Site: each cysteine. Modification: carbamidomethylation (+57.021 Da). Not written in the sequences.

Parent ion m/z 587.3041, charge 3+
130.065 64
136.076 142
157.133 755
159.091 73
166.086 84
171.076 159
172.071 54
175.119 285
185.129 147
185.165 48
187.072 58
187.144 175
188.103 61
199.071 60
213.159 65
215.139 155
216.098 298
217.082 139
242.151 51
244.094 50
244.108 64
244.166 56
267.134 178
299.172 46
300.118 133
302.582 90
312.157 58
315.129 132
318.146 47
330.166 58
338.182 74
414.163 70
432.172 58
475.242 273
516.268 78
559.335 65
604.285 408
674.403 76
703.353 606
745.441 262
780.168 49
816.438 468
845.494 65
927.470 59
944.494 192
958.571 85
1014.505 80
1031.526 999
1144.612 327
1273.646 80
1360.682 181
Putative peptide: no confident match
Measured neutral mass: 1758.890 Da

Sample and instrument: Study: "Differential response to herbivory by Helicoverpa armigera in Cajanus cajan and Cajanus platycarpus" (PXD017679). The sample is from Cajanus cajan. The sample: material: leaf. The digestion used trypsin. Mass spectrometer used: Q Exactive HF.